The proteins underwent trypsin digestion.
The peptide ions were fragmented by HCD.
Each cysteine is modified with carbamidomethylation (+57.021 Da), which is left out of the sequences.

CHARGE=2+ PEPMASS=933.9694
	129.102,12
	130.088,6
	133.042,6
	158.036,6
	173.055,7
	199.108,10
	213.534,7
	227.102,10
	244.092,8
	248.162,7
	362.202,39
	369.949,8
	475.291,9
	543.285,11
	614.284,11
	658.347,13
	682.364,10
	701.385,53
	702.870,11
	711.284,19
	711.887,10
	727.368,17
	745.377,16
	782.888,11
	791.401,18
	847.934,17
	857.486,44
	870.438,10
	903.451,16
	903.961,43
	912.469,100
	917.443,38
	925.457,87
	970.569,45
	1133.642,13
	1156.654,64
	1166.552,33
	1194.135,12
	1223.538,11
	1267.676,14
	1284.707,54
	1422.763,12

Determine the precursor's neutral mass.
1865.924 Da, obtained as 2 × (m/z − 1.00728).

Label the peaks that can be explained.
248.162 -> y2; 362.202 -> y3; 475.291 -> y4; 701.385 -> y6; 857.486 -> y7; 970.569 -> y8; 1156.654 -> y9; 1284.707 -> y10; 791.401 -> y12²⁺; 847.934 -> y13²⁺; 173.055 -> b1; 711.284 -> b5; 1166.552 -> b8; 129.102 -> y1-H2O; 130.088 -> y1-NH3; 1267.676 -> y10-NH3; 702.870 -> y11-NH3²⁺; 782.888 -> y12-NH3²⁺; 925.457 -> precursor-NH3²⁺; 199.108 -> internal PE-CO; 227.102 -> internal PE; 133.042 -> C(cam) immonium

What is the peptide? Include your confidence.
1. [Carbamyl]-ELCHQWLRPEINTK - 0.99